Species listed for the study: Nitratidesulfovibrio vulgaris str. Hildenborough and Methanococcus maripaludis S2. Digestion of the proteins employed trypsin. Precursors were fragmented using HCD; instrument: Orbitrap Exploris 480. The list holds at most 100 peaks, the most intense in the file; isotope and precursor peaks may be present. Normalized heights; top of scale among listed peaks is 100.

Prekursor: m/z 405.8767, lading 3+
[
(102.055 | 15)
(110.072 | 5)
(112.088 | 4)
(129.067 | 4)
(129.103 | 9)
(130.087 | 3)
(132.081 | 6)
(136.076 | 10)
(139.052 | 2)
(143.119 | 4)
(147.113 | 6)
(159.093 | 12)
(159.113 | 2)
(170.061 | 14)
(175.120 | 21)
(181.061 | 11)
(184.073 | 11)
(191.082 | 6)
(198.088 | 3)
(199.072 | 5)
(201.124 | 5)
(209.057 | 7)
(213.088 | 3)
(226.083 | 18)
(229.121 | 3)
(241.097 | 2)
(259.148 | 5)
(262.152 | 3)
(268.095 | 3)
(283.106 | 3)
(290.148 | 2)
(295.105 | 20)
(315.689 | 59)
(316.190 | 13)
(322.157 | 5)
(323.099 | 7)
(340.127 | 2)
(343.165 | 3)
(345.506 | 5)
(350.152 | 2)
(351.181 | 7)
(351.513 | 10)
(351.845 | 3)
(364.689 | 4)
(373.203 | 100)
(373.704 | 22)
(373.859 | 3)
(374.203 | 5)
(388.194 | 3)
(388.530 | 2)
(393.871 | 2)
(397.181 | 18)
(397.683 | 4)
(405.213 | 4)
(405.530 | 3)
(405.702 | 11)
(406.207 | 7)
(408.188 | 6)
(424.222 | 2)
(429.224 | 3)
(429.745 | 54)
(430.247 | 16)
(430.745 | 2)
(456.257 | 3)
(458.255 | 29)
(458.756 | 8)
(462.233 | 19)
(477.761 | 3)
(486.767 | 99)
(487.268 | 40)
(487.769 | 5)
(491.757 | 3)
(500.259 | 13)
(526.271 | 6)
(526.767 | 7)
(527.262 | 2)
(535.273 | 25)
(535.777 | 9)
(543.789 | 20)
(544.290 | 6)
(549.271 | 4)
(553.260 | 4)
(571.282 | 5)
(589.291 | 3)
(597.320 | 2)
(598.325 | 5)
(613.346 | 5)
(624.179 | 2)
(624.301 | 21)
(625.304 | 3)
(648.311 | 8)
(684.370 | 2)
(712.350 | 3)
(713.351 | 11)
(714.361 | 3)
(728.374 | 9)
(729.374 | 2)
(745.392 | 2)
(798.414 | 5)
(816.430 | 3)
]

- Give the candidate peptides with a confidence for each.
  - ENGGIDLARDR | 99%

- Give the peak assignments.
  a(1) (102.06), imm. R-17 (112.09), y(1) (175.12), int ID-28 (201.12), b(2)-18 (226.08), int ID (229.12), y(4)^2 (259.15), b(3)-18 (283.11), y(2) (290.15), y(5)^2 (315.69), y(5)^2 M+1 (316.19), b(4)-18 (340.13), int GGID (343.17), y(6)-17^2 (364.69), y(6)^2 (373.20), y(6)^2 M+1 (373.70), y(6)^2 M+2 (374.20), y(3)-17 (429.22), y(7)^2 (429.75), y(7)^2 M+1 (430.25), y(7)^2 M+2 (430.75), int DLAR (456.26), y(8)^2 (458.26), y(8)^2 M+1 (458.76), y(9)-18^2 (477.76), y(9)^2 (486.77), y(9)^2 M+1 (487.27), y(9)^2 M+2 (487.77), y(4)-17 (500.26), y(10)-17^2 (535.27), y(10)-17^2 M+1 (535.78), y(10)^2 (543.79), y(10)^2 M+1 (544.29), y(5)-17 (613.35), y(6)-17 (728.37), y(6)-17 M+1 (729.37), y(6) (745.39)

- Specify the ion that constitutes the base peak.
  What appears at m/z 373.203 is y(6)^2, namely the last 6 residues (DLARDR), charge 2+.

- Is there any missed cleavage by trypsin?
  Yes; the enzyme missed 1, after R9.